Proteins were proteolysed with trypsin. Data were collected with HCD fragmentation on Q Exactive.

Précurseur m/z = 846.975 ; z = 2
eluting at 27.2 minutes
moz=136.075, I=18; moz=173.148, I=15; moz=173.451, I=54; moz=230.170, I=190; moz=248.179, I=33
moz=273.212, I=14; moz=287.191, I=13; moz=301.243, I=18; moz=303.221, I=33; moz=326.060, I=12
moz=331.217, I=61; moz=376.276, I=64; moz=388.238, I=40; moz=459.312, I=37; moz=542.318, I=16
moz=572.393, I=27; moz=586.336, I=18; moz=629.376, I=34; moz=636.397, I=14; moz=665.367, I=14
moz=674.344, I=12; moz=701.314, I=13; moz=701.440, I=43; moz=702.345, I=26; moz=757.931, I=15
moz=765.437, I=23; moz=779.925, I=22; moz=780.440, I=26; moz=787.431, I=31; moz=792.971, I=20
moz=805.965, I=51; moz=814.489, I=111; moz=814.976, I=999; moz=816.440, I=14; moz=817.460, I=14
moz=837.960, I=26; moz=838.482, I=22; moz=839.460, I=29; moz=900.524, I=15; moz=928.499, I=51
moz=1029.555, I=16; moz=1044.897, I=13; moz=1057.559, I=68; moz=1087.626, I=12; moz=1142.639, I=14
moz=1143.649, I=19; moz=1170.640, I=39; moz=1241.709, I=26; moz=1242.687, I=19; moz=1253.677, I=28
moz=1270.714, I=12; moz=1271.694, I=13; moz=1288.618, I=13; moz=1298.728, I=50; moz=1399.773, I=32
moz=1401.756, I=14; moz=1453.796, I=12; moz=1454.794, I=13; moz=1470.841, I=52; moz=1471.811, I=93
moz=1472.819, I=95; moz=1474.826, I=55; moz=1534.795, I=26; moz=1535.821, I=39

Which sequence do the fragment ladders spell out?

Given a precursor m/z of 846.975 and a charge of 2+, the neutral mass equals 1691.935 Da.

Beginning at water plus a proton (19.018), read the y ions from the C-terminus:
y1 376.276: +357.258 = K(+229.16)
y3 636.397: +260.121 = a mass that would fit L/I + M(+15.99), or P + Y
y4 765.437: +129.040 = E
The gap from the last y ion to the whole peptide (MH+) is 927.51, which corresponds to an unresolved gap

Stepping through the b ions from the N-terminus, beginning from a proton (1.007):
b1 331.217: +330.210 = T with the terminal +229.16
b2 388.238: +57.021 = G
b4 542.318: +154.080 = a mass that would fit G + P
b5 702.345: +160.027 = C(+57.02)
b7 928.499: +226.154 = a gap consistent with L/I + L/I
b8 1057.559: +129.060 = E
b9 1170.640: +113.081 = L/I
MH+ minus water minus the last b ion: 504.29 = a mass that would fit K(+229.16) + M(+15.99)

Joining the ladders at b 1170.640 and y 376.276: 147.03 = M(+15.99)

Putting the steps together: (+229.16)-TG<154.080>C(+57.02)<226.154>ELM(+15.99)K(+229.16). This is not a full sequence. L = Leu or Ile.

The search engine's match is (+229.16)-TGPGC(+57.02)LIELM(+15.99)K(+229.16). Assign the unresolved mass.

Gap 154.080 -> PG (154.074)
Gap 226.154 -> LI (226.168)
The whole peptide comes to 1691.936 Da, against 1691.935 measured.

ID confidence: near certain, 99%
Interpreted peaks: 814.976 p-CH4SO(2+) | 230.170 cleaved tag | 1057.559 b8 | 376.276 y1 | 331.217 b1 | 928.499 b7 | 1298.728 y10-CH4SO | 701.440 y4-CH4SO | 388.238 b2 | 1170.640 b9 | 459.312 y2-CH4SO | 303.221 a1 | 1253.677 b10-CH4SO | 572.393 y3-CH4SO | 702.345 b5 | 1241.709 y9-CH4SO | 837.960 p-H2O(2+) | 765.437 y4 | 1143.649 a9 13C | 1029.555 a8 | 542.318 b4 | 900.524 a7 | 1142.639 a9 | 636.397 y3